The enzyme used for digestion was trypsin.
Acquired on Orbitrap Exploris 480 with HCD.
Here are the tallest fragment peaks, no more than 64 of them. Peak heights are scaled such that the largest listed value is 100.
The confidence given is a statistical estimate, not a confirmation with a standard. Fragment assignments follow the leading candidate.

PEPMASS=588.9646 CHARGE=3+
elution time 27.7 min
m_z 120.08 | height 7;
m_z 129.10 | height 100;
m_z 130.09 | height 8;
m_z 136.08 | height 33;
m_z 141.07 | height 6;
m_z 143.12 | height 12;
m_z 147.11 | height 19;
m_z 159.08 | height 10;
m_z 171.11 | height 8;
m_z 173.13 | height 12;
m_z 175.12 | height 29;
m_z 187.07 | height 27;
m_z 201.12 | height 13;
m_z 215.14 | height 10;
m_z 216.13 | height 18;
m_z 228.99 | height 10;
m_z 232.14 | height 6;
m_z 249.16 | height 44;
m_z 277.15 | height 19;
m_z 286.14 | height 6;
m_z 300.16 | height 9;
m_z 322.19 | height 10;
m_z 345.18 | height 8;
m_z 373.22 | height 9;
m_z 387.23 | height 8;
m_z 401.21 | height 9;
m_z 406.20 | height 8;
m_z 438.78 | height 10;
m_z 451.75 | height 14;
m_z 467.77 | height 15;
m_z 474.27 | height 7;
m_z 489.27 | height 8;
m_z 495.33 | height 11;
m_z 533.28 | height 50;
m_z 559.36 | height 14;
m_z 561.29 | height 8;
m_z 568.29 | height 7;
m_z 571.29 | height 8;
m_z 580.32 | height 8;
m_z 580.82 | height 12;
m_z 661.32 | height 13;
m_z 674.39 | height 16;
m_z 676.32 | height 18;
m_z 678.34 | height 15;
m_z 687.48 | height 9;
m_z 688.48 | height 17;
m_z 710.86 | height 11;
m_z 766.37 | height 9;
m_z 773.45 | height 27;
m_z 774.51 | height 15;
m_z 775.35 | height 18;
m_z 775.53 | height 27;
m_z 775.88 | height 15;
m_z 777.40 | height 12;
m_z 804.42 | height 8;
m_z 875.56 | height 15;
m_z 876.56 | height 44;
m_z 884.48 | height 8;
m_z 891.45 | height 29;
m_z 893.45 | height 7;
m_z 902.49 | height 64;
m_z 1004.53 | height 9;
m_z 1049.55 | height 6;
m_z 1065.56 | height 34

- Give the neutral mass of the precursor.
  First m/z − 1.00728, then × 3: 1763.872 Da.

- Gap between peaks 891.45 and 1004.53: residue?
  The separation is 113.08, consistent with leucine or isoleucine (L/I) at residue mass 113.08.

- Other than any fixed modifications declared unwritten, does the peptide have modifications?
  None to report.

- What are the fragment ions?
  175.12: y1
216.13: b2
345.18: b3
561.29: y5
568.29: y10^2
661.32: y12^2
676.32: y6
710.86: y13^2
766.37: y14-H2O^2
804.42: y7
891.45: y8
1004.53: y9

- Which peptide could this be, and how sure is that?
  SKEVADMISKDEGTVR
Confidence: near certain, 99%
Alternative assignments: none

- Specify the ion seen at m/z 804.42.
  You are looking at y7 at m/z 804.42, which corresponds to the last 7 residues (KDEGTVR), charge 1+.

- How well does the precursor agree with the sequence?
  m/z calculated: 588.9647. Resulting error: -0.2 ppm.

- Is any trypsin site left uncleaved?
  No cut occurred after K2 and K10, so the count is 2.